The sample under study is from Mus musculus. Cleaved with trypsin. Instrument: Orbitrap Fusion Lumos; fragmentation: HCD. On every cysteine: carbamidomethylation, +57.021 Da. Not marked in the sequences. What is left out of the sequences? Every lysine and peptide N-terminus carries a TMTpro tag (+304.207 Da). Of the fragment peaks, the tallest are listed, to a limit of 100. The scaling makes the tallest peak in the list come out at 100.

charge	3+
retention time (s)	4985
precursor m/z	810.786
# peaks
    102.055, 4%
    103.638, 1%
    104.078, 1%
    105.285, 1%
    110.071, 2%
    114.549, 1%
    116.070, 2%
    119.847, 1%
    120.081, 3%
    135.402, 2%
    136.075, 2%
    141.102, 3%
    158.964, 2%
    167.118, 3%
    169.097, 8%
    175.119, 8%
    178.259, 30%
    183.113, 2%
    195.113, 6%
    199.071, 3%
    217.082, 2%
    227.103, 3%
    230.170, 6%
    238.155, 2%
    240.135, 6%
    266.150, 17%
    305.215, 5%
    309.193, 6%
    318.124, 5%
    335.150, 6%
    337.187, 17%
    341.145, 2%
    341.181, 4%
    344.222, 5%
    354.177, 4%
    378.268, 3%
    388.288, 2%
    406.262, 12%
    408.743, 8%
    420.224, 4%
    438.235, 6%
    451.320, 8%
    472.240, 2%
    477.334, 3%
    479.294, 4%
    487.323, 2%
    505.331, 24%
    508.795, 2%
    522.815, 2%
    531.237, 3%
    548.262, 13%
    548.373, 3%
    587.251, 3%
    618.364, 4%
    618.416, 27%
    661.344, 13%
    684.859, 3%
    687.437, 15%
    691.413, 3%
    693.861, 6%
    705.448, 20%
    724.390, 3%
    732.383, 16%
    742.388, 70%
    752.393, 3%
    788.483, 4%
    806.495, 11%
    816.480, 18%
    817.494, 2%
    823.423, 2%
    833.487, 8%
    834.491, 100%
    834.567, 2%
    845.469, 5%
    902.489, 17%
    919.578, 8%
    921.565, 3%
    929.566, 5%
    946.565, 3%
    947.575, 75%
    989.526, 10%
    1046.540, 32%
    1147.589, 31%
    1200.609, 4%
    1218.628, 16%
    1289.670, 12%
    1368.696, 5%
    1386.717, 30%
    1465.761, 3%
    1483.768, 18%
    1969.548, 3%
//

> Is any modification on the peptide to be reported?
The answer is no.

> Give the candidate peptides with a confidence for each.
TVLSELPPAATGSGLAINVCR
ID confidence: 0.99
Lower-ranked matches: nothing close

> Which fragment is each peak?
834.49 [b(5)], 947.58 [b(6)], 742.39 [y(15) 2+], 1046.54 [y(10)], 1147.59 [y(11)], 1386.72 [y(14)], 618.42 [b(3)], 505.33 [b(2)], 705.45 [b(4)], 816.48 [b(5)-H2O], 1483.77 [y(15)], 266.15 [internal-PPA], 902.49 [y(8)], 337.19 [internal-PPAA], 1218.63 [y(12)], 732.38 [y(6)], 687.44 [b(4)-H2O], 661.34 [y(5)], 548.26 [y(4)], 1289.67 [y(13)], 406.26 [b(1)], 806.50 [a(5)], 989.53 [y(9)], 175.12 [y(1)], 919.58 [a(6)], 169.10 [internal-PA], 195.11 [internal-PP], 438.24 [internal-PPAAT], 693.86 [y(14) 2+], 240.14 [internal-PAA], 335.15 [y(2)], 845.47 [y(7)], 305.22 [tag ion], 1368.70 [y(14)-H2O], 318.12 [y(2)-NH3], 929.57 [b(6)-H2O], 102.06 [imm(E)], 341.18 [internal-PAAT], 1200.61 [y(12)-H2O], 684.86 [y(14)-H2O 2+], 531.24 [y(4)-NH3], 199.07 [internal-SE-H2O], 167.12 [internal-PP-CO], 477.33 [a(2)], 1465.76 [y(15)-H2O], 141.10 [internal-PA-CO], 378.27 [a(1)], 487.32 [b(2)-H2O], 217.08 [internal-SE]

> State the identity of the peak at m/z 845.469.
mz=845.469; ion=y(7); description=the last 7 residues (LAINVCR), charge 1+